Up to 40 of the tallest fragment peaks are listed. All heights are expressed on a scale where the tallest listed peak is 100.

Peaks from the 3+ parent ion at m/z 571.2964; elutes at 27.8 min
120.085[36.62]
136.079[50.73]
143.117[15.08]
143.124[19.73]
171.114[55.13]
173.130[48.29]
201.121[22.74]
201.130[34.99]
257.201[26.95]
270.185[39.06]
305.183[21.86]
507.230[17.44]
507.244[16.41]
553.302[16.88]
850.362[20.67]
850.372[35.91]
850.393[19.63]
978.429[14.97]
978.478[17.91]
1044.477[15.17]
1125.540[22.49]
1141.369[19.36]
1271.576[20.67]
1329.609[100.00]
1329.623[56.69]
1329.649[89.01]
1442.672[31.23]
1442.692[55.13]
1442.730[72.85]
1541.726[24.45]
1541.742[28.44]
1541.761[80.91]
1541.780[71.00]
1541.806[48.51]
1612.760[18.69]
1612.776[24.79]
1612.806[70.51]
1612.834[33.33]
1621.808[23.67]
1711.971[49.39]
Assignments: 305.183 -> y3, 507.244 -> y5, 850.372 -> y8, 978.478 -> y9, 1125.540 -> y10, 1329.623 -> y12, 1442.730 -> y13, 1541.780 -> y14, 1612.834 -> y15, 171.114 -> b2, 270.185 -> b3, 201.121 -> y2-NH3, 143.117 -> a2
Best match: VAVIGFFKDVESDSAK
Confidence: firm, 99%
Elemental formula: C78H122N18O25 | Precursor mass error: -9.0 ppm | Bonds covered: 9 of 15 | Neutral mass: 1710.867 Da | Order not shown by the fragments: G5-F6, D9-E11, S12-D13, S14-K16

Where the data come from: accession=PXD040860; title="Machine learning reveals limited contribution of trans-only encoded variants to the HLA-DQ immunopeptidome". The sample analysed here came from Homo sapiens. Recorded for this sample: run type: fraction series; strain: IHW09084; material: HLA-homozygous B lymphoblastoid cells; medium: RPMI with 15% fetal bovine serum and sodium pyruvate; extract: HLA-DQ-bound peptides (SPVL3 antibody affinity eluate); fraction: RP-HPLC fraction 23. Peptides analyzed as is, no protease digest. Measured on TripleTOF 5600.